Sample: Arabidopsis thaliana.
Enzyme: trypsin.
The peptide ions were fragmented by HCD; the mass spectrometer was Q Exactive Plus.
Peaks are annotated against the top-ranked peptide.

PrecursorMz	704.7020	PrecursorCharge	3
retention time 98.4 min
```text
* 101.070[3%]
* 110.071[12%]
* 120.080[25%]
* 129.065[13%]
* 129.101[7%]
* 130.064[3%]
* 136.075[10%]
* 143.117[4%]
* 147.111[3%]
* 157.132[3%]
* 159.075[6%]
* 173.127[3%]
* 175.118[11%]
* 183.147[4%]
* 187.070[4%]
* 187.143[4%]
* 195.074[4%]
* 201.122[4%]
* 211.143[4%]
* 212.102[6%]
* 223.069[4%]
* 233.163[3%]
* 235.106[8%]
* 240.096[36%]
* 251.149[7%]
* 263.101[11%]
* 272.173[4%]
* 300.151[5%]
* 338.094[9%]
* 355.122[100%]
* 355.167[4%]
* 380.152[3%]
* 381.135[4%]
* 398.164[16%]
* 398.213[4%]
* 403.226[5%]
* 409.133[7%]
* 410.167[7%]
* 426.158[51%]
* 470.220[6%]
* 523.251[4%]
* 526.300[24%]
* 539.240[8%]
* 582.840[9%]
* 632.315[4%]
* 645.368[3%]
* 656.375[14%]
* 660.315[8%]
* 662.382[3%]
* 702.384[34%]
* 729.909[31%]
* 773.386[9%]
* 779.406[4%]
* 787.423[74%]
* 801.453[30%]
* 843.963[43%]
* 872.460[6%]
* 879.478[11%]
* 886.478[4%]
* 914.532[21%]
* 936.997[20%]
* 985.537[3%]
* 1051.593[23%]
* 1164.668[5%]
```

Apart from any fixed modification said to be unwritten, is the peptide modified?
Affirmative: cyclisation to pyroglutamate on the N-terminus and a diglycine remnant of ubiquitin on K14.

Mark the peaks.
- b3, 355.12
- y12²⁺, 787.42
- b4, 426.16
- y13²⁺, 843.96
- b2, 240.10
- y5, 702.38
- y11²⁺, 729.91
- y6, 801.45
- imm F, 120.08
- y8²⁺, 526.30
- y8, 1051.59
- y7, 914.53
- y15²⁺, 937.00
- a4, 398.16
- y10²⁺, 656.38
- imm H, 110.07
- y1, 175.12
- y14²⁺, 879.48
- int(DF), 263.10
- b3-NH3, 338.09
- y9²⁺, 582.84
- int(DF-CO), 235.11
- b5, 539.24
- int(LH), 251.15
- b4-NH3, 409.13
- int(DFF), 410.17
- int(DA-CO), 159.08
- a2, 212.10
- y9, 1164.67
- int(DAL), 300.15
- y3, 403.23
- int(LDFF), 523.25
- int(DA), 187.07
- int(FLH), 398.21
- b2-NH3, 223.07
- y4, 645.37
- imm Q, 101.07

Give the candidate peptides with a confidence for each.
(pyro)-QQDALDFFLHLVGK(gg)VER (99%)